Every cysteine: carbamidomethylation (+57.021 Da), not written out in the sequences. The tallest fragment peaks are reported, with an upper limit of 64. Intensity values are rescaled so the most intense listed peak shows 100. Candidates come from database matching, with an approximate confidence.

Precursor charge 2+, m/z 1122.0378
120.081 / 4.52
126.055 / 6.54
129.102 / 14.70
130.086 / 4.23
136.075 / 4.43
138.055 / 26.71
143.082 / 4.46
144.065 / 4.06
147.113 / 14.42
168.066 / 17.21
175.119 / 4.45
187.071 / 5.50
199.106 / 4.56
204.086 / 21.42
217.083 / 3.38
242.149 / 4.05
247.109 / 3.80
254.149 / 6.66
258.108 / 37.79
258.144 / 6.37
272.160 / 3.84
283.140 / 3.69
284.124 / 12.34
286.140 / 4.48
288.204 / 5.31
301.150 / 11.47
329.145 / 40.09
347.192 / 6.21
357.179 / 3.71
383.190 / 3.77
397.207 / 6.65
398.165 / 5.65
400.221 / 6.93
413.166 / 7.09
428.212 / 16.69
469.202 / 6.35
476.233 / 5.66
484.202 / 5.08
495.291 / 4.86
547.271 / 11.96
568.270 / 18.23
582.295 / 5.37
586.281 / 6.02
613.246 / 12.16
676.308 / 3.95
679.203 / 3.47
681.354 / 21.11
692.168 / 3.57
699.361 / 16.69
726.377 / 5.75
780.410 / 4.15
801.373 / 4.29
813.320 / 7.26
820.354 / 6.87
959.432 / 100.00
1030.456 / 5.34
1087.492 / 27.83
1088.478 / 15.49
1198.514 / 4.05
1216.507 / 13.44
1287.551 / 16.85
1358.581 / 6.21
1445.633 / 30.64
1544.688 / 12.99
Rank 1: ADAAVGTLVSAAEGAPGEEAEAEK (prob. 99%)
Monoisotopic mass: 2242.0601 Da
Bond coverage: 17 of 23
Taxon: Homo sapiens
Neutral mass: 2242.061 Da
Residues whose order the peaks leave open: A1-D2, G6-T7, A12-E13, P16-E18, A22-E23
Identified fragments:
ion	m/z
y1	147.11
y3	347.19
y4	476.23
y5	547.27
y6	676.31
y9	959.43
y10	1030.46
y11	1087.49
y13	1287.55
y14	1358.58
y15	1445.63
y16	1544.69
b2	187.07
b3	258.11
b4	329.15
b5	428.21
b7	586.28
b8	699.36
y1-H2O	129.10
y1-NH3	130.09
y2-H2O	258.14
y12-H2O	1198.51
b7-H2O	568.27
b8-H2O	681.35
b9-H2O	780.41
a4	301.15
a5	400.22
int(AA)	143.08
int(AAV)	242.15
int(GTL-H2O)	254.15
int(GTL)	272.16
int(GAPG)	283.14
int(PGE)	284.12
int(PGEE)	413.17
int(PGEEA)	484.20
int(PGEEAE)	613.25

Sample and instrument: The sample was prepared from Homo sapiens. Sample details: run type: fraction series; material: post-mortem brain tissue; clinical group: dementia; fraction: ERLIC fraction 17. Tandem mass spectra were obtained by HCD.